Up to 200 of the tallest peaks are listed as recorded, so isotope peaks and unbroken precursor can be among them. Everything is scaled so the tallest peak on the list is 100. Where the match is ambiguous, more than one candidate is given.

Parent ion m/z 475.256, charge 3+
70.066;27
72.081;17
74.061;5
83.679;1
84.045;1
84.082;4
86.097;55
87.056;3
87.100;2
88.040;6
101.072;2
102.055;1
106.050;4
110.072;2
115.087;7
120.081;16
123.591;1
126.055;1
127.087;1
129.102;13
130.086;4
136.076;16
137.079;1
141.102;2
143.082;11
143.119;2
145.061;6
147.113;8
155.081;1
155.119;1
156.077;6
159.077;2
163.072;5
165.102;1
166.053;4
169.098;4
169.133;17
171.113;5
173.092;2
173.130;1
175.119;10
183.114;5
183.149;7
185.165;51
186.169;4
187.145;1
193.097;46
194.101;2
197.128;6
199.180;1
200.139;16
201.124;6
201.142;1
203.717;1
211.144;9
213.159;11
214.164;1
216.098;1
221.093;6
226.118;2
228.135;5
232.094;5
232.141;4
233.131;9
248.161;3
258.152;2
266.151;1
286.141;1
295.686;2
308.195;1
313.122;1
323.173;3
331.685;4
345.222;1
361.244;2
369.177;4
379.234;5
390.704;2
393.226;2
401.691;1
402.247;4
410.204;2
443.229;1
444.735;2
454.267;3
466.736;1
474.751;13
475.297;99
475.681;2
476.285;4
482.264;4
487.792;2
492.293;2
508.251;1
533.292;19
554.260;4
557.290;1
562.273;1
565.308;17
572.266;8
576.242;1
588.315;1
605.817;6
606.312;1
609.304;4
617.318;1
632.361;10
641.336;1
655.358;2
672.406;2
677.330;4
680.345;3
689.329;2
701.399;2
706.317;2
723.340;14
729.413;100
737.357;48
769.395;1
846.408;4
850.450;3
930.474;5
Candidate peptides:
1. AAAPTDKNYFIGR (confidence 90%)
Mods: none
Elemental formula: C64H98N18O19
Theoretical neutral mass: 1422.7256 Da
Cleavages seen: 8 of 12
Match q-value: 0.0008
Precursor neutral mass: 1422.746 Da
Residues whose order the peaks leave open: T5-N8
Ions assigned:
m/z 70.066: immonium P
m/z 74.061: immonium T
m/z 84.082: immonium K-17
m/z 86.097: immonium L/I
m/z 87.056: immonium N
m/z 87.100: immonium L/I M+1
m/z 88.040: immonium D
m/z 115.087: a2
m/z 120.081: immonium F
m/z 136.076: immonium Y
m/z 137.079: immonium Y M+1
m/z 143.082: b2
m/z 175.119: y1
m/z 232.141: y2
m/z 345.222: y3
m/z 466.736: b9^2
m/z 492.293: y4
m/z 557.290: y9^2
m/z 605.817: y10^2
m/z 641.336: y11^2
m/z 655.358: y5
m/z 769.395: b8

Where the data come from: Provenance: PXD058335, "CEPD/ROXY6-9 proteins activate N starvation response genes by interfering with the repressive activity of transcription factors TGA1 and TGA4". Organism: Arabidopsis thaliana. Conditions of this sample: strain: Col-0; material: root; treatment: biotin 150 µM, 1 h; extract: streptavidin pull-down of biotinylated proteins. The protease here was trypsin. Acquisition was done on Q Exactive HF. The software merged each recognised isotope cluster into one peak at charge 1.